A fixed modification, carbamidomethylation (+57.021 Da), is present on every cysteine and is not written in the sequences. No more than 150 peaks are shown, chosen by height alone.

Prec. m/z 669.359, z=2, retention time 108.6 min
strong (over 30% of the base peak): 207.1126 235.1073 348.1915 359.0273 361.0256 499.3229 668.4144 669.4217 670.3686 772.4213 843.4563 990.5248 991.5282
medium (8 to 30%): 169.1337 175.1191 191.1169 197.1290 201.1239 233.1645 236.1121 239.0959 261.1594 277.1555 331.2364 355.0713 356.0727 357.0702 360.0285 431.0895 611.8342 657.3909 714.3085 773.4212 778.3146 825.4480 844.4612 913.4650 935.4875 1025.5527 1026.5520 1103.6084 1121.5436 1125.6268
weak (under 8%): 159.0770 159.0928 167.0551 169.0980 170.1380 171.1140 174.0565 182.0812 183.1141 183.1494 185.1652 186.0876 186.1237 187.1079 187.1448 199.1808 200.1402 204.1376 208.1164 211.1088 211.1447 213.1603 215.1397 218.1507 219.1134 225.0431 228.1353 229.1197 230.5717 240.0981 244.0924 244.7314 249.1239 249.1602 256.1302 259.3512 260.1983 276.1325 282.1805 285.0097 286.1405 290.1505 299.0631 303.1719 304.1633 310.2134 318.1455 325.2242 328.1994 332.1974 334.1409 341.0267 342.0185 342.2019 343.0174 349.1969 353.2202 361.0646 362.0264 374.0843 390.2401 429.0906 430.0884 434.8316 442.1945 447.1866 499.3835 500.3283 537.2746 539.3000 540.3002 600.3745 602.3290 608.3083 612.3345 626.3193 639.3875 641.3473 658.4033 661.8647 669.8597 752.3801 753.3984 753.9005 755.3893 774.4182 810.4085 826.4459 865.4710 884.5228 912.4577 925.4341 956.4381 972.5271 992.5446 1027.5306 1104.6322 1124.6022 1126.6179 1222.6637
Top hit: AYLFADGTPALAK
Probability correct: 99%
Modified residues: none
Intensity explained: 48%
Precursor neutral mass: 1336.703 Da
Fragment ions:
ion	m/z
int(GT)	159.0770
int(PA)	169.0980
int(FA-CO)	191.1169
y2-H2O	200.1402
y2-NH3	201.1239
a2	207.1126
a2+i	208.1164
y2	218.1507
int(FA)	219.1134
int(LF-CO)	233.1645
b2	235.1073
b2+i	236.1121
int(ADG)	244.0924
int(YL-CO)	249.1602
int(GTP)	256.1302
int(LF)	261.1594
int(YL)	277.1555
int(PAL)	282.1805
y3	331.2364
int(LFA)	332.1974
int(FAD)	334.1409
b3	348.1915
b3+i	349.1969
int(PALA)	353.2202
y5	499.3229
y5+i	500.3283
y6	600.3745
y7-H2O	639.3875
y7	657.3909
y8-NH3	755.3893
y8	772.4213
y8+i	773.4212
y8+2i	774.4182
y9-H2O	825.4480
y9-H2O+i	826.4459
y9	843.4563
y9+i	844.4612
y10	990.5248
y10+i	991.5282
y11	1103.6084

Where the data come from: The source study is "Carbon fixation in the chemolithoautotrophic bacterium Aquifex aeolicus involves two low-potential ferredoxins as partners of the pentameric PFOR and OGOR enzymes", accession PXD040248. Source species: Aquifex aeolicus. Sample conditions: strain: VF5; material: cells; medium: SME mineral medium with thiosulfate under H2/CO2; time: late exponential phase; extract: total protein extract (5% SDS), S-Trap digestion. Protein digestion was performed with trypsin. How were the spectra acquired? On Q Exactive, using HCD.